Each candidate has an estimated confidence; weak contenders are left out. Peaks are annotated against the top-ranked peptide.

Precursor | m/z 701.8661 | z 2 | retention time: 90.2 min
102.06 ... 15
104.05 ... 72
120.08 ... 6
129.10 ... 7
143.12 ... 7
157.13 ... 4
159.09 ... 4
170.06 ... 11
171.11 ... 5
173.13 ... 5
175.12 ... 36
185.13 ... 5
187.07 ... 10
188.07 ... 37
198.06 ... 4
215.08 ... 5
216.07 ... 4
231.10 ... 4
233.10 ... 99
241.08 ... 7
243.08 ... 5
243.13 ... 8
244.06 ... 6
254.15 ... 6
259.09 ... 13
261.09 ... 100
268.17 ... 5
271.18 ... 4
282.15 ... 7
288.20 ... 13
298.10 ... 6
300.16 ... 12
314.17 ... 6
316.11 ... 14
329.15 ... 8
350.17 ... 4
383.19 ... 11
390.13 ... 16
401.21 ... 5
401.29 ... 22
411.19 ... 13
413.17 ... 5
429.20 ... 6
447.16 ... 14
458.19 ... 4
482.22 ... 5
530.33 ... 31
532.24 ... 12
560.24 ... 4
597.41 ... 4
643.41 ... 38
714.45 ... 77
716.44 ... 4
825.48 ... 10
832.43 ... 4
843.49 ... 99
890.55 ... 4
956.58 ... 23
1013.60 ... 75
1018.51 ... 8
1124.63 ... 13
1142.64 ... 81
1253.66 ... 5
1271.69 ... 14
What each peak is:
175.12	y1
288.20	y2
401.29	y3
530.33	y4
643.41	y5
714.45	y6
843.49	y7
956.58	y8
1013.60	y9
1142.64	y10
1271.69	y11
261.09	b2
390.13	b3
447.16	b4
560.24	b5
271.18	y2-17
825.48	y7-18
1124.63	y10-18
1253.66	y11-18
243.08	b2-18
233.10	a2
532.24	a5
143.12	int GL-28
157.13	int AL-28
171.11	int GL
185.13	int AL
187.07	int EG
231.10	int EE-28
241.08	int EE-18
243.13	int LE
259.09	int EE
282.15	int EGL-18
298.10	int EEG-18
300.16	int EGL
314.17	int LEA
316.11	int EEG
429.20	int EEGL
102.06	imm(E)
104.05	imm(M)
Peptide candidates: {"MEEGLEALELLR": "confident"}
Formula: C60H103N15O21S | Calculated monoisotopic mass: 1401.7174 Da | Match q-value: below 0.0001 | Source protein: Vegetative protein (MXAN_7355, Q1CVW0) | Position in protein: 29-40 | Precursor neutral mass: 1401.718 Da | Order taken from the database: none

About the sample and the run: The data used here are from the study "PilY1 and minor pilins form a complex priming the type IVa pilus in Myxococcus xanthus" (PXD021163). Taxonomy: Myxococcus xanthus DK 1622. Proteins were proteolysed with trypsin. Data were collected on Q Exactive.